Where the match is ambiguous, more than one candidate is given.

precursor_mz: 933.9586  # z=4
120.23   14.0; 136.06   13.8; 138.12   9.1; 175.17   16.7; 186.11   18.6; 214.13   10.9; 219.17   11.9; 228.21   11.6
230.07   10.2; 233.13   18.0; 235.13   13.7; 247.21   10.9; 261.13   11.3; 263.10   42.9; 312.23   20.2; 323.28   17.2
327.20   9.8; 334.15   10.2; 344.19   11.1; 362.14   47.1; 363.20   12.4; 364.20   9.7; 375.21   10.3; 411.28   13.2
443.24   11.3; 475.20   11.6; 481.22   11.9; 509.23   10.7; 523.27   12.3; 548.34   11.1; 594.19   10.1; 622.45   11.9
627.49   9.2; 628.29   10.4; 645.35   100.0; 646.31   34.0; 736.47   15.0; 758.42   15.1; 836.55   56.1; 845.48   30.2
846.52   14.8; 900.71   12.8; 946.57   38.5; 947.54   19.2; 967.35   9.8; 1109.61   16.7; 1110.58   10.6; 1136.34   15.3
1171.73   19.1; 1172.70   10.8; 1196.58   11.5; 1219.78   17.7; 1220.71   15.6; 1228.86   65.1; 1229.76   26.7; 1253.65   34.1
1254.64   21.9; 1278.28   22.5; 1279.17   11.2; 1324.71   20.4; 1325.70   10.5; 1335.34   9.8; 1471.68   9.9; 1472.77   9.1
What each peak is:
  136.06 immonium Y
  175.17 y1
  235.13 a2
  263.10 b2
  312.23 y2
  323.28 y5^2
  334.15 a3
  344.19 b3-18
  362.14 b3
  363.20 b3+i
  411.28 y3
  481.22 a4
  509.23 b4
  548.34 y4
  622.45 b5
  645.35 y5
  646.31 y5+i
  736.47 b6 or y13^2
  758.42 y6
  836.55 y15^2
  845.48 y7
  846.52 y7+i
  900.71 y16^2
  946.57 y8
  947.54 y8+i
  1109.61 y9
  1110.58 y9+i
  1136.34 y20^2
  1171.73 y21^2
  1219.78 y22-18^2
  1228.86 y22^2
  1253.65 y11
  1254.64 y11+i
  1278.28 y23^2
  1324.71 y12
  1325.70 y12+i
  1335.34 y24^2
  1471.68 y13
  1472.77 y13+i
ID: FDVFLNVDNNVNANELDKAEFAGSYTSLPHVHR
Conf.: high, 99%
Close rivals: none found
Modified residues: none
Monoisotopic mass: 3731.7968 Da
Mass error: +2.3 ppm
Intensity explained: 74%
Precursor neutral mass: 3731.805 Da

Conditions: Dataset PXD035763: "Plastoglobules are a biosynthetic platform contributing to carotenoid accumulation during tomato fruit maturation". The biological source of the sample is Solanum lycopersicum. Sample details: strain: Micro-Tom; material: fruit plastoglobules. Proteins were subjected to digestion with trypsin. Instrument = Orbitrap Exploris 480. Fragment tolerance: 0.5 m/z.